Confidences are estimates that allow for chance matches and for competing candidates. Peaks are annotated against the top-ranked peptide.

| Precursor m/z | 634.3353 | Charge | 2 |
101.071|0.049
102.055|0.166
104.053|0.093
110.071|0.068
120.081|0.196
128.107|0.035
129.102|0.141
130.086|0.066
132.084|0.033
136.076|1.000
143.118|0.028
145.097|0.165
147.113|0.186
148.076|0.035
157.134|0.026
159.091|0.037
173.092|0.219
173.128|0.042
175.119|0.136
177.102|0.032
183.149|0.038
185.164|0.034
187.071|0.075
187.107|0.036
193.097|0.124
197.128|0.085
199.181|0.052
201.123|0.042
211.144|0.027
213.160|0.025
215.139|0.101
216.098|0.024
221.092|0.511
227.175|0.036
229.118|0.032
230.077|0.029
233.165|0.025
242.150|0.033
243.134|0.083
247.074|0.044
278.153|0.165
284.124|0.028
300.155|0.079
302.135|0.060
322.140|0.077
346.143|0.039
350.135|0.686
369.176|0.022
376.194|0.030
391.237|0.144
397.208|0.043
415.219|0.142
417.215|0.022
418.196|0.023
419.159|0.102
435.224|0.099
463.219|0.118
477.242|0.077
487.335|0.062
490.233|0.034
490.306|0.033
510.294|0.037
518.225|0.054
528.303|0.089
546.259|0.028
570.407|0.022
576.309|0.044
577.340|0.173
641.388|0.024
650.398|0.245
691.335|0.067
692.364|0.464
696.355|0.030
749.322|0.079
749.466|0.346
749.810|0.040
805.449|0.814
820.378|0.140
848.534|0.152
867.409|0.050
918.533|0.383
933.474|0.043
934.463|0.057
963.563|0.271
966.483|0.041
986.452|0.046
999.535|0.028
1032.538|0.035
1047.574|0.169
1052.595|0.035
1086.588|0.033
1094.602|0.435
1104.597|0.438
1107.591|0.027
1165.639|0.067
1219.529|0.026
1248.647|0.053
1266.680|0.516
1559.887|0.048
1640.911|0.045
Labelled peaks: 147.113 (y_1 +K) | 278.153 (y_2 +M) | 391.237 (y_3 +I) | 490.306 (y_4 +V) | 577.340 (y_5 +S) | 692.364 (y_6 +D) | 805.449 (y_7 +I) | 918.533 (y_8 +I) | 1047.574 (y_9 +E) | 1104.597 (y_10 +G) | 221.092 (b_2 +YG) | 350.135 (b_3 +E) | 463.219 (b_4 +I) | 691.335 (b_6 +ID) | 129.102 (y_1-H2O) | 130.086 (y_1-NH3) | 1086.588 (y_10-H2O) | 193.097 (a_2) | 322.140 (a_3) | 435.224 (a_4) | 185.164 (int. VI-CO) | 187.071 (int. GE) | 187.107 (int. SV) | 199.181 (int. II-CO) | 201.123 (int. ID-CO) | 213.160 (int. VI) | 215.139 (int. EI-CO) | 227.175 (int. II) | 229.118 (int. ID) | 243.134 (int. EI) | 284.124 (int. DSV-H2O) | 300.155 (int. GEI) | 302.135 (int. DSV) | 415.219 (int. IDSV) | 102.055 (Imm-E) | 104.053 (Imm-M) | 136.076 (Imm-Y)
Hits:
* YGEIIDSVIMK | almost certain, 99%
Mods: none; Formula: C57H94N12O18S; Cleavages seen: 10 of 10; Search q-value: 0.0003; Precursor neutral mass: 1266.656 Da

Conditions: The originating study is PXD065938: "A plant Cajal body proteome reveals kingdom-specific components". In terms of species, the sample is from Nicotiana benthamiana. Conditions of this sample: material: leaf nuclear fractions and isolated Cajal bodies; extract: fluorescence-activated sorted nuclei and particles, crosslink reversed; method: label-free, Orbitrap Exploris 480, top20 HCD; pooled peak list. Digestion protease: trypsin. Note that fragments of known charge are reported as if singly charged.